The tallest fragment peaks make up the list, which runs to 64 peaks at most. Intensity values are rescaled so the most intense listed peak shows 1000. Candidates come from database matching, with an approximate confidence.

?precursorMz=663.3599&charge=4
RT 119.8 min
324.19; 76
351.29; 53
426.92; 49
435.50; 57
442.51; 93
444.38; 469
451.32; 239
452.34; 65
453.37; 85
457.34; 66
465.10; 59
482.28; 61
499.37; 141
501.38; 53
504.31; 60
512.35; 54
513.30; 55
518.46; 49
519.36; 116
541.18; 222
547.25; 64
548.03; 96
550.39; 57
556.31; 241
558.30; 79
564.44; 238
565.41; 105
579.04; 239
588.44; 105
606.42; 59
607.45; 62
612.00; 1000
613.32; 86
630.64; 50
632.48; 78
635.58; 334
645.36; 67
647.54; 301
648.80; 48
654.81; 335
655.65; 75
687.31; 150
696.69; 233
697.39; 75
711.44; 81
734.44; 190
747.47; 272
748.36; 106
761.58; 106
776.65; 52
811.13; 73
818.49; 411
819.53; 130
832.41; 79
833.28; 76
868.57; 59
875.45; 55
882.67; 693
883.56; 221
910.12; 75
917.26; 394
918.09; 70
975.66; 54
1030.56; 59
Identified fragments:
451.32,y1 +K(+304.21)
564.44,y2 +L
351.29,y3^2+ +H
444.38,y4^2+ +W
550.39,y6^2+ +PD
579.04,y7^2+ +G
647.54,y8^2+ +H
761.58,y10^2+ +EV
811.13,y11^2+ +V
541.18,y11^3+
868.57,y12^2+ +D
917.26,y13^2+ +P
612.00,y13^3+
635.58,y14^3+ +A
711.44,y16^3+ +IN(+0.98)
519.36,b2 +(+304.21)-VD
632.48,b3 +I
747.47,b4 +N(+0.98)
818.49,b5 +A
1030.56,b7 +PD
882.67,b14^2+
975.66,b15^2+ +W
734.44,b17^3+ +HL
501.38,b2-18
696.69,b16^3+ or y9^2+
452.34,y1 13C
565.41,y2 13C
748.36,b4 13C
819.53,b5 13C
ID: (+304.21)-VDIN(+0.98)APDVEVHGPDWHLK(+304.21)
Match confidence: very high, 98%
Elemental formula: C108[13C]14H186N26[15N]4O35; Precursor error: +2.1 ppm; Matched intensity: 67%; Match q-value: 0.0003; From protein: Neuroblast differentiation-associated protein AHNAK (AHNAK, Q09666); Residues: 1492-1509; Species: Homo sapiens

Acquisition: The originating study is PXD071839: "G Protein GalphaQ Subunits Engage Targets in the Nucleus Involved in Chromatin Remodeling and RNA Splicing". The biological source of the sample is Homo sapiens. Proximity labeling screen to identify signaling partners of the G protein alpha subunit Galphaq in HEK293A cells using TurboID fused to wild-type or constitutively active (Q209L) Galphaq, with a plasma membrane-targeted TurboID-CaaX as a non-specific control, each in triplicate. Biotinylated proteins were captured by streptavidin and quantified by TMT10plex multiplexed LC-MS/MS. Enzyme used for proteolysis: trypsin. The mass spectrometer used was Orbitrap Fusion, with CID as the fragmentation method. MS2 resolution: low (0.5 m/z tolerance).